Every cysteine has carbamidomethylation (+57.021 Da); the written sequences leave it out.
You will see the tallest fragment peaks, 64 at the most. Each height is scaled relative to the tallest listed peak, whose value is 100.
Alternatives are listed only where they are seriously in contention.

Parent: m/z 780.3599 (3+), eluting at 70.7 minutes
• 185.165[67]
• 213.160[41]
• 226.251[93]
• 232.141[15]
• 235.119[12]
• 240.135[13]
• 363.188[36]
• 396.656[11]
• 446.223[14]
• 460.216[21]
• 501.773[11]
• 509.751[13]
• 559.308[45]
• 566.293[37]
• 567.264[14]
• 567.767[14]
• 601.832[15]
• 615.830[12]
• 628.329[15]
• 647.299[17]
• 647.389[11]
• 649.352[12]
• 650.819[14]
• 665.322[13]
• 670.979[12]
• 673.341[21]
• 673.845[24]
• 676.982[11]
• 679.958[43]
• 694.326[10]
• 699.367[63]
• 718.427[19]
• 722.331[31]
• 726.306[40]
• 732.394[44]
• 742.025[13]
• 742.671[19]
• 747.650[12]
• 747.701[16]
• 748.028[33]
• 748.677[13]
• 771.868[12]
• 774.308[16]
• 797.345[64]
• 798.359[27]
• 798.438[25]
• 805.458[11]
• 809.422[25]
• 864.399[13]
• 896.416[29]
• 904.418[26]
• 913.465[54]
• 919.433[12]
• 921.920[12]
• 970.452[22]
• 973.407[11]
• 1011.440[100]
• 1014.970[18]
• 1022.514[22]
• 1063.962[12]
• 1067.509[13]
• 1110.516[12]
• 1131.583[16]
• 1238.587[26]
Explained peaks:
| m/z | ion |
|---|---|
| 363.188 | y_3 |
| 559.308 | y_5 |
| 726.306 | y_6 |
| 797.345 | y_7 |
| 896.416 | y_8 |
| 1011.440 | y_9 |
| 1110.516 | y_10 |
| 1063.962 | y_19^2 |
| 213.160 | b_2 |
| 647.389 | b_6 |
| 718.427 | b_7 |
| 805.458 | b_8 |
| 722.331 | b_13^2 |
| 771.868 | b_14^2 |
| 628.329 | y_6-98 |
| 699.367 | y_7-98 |
| 798.438 | y_8-98 |
| 913.465 | y_9-98 |
| 1014.970 | y_19-98^2 |
| 501.773 | b_10-98^2 |
| 1131.583 | b_11-98 |
| 566.293 | b_11-98^2 |
| 615.830 | b_12-98^2 |
| 673.341 | b_13-98^2 |
| 185.165 | a_2 |
| 747.701 | precursor-98^3 |
| 235.119 | int(PH) |
| 673.845 | b_13-98^2 isotope |
| 748.028 | precursor-98^3 isotope |
Best match: LVPHTVASQS[+79.9663]EVDVAS[+79.9663]PVSEK (confidence 0.90) / LVPHTVAS[+79.9663]QSEVDVAS[+79.9663]PVSEK (confidence 0.05)
Precursor error: +3.6 ppm
Intensity explained: 57%
Bonds covered: 11 of 20
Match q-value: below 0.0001
Observed mass: 2338.058 Da

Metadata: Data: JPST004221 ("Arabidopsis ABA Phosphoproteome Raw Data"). Material from Arabidopsis thaliana was analysed. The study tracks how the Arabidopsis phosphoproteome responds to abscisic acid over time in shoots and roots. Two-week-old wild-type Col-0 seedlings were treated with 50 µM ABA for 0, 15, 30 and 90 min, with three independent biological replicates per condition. Sample details: strain: Col-0; genotype: wild type; material: root; treatment: abscisic acid (ABA); dose: 50 µM; time: 0 min; extract: phosphopeptide enrichment (HAMMOC). The proteins were cleaved with trypsin. Fragmentation: HCD; instrument: Q Exactive.